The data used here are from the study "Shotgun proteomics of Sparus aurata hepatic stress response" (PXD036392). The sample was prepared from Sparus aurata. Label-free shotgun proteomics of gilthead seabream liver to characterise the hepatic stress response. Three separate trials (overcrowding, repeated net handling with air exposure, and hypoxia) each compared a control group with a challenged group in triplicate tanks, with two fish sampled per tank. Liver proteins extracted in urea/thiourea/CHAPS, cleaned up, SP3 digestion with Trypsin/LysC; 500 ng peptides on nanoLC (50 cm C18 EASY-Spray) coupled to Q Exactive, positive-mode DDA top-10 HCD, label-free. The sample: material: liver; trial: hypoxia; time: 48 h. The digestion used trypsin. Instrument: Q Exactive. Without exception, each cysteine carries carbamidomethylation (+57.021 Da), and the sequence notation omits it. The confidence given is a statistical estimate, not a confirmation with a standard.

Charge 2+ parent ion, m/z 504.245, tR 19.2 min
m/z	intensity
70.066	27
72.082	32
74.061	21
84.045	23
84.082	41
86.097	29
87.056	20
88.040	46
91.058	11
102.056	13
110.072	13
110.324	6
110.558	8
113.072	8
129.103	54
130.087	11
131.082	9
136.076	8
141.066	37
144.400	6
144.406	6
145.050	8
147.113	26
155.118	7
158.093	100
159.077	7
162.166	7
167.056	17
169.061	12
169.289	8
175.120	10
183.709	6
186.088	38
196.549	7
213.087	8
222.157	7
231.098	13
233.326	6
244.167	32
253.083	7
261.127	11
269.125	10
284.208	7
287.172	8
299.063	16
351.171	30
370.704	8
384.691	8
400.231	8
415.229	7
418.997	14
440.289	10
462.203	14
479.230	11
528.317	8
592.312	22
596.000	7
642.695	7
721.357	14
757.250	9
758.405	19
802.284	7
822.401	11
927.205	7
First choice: NATEIQGM[Oxidation]K [0.99]
Chemical formula: C40H70N12O16S
Theoretical neutral mass: 1006.4753 Da
Matched intensity: 53%
Backbone bonds with an ion: 6 of 8
Source protein: Xaa-Pro aminopeptidase 1 (XPNPEP1, A0A671WIK1)
Residues: 420-428
Organism: Sparus aurata
Peaks accounted for:
158.09 a2
129.10 y1-H2O
84.08 K-NH3 immonium
186.09 b2
351.17 y3
86.10 L/I immonium
147.11 y1
84.05 E-H2O immonium
592.31 y5
74.06 T immonium
87.06 a1
758.41 y7-CH4SO
462.20 y4-NH3
721.36 y6
102.06 E immonium
169.06 b2-NH3
479.23 y4
822.40 y7
130.09 y1-NH3
269.13 b3-H2O
287.17 y3-CH4SO
528.32 y5-CH4SO
415.23 y4-CH4SO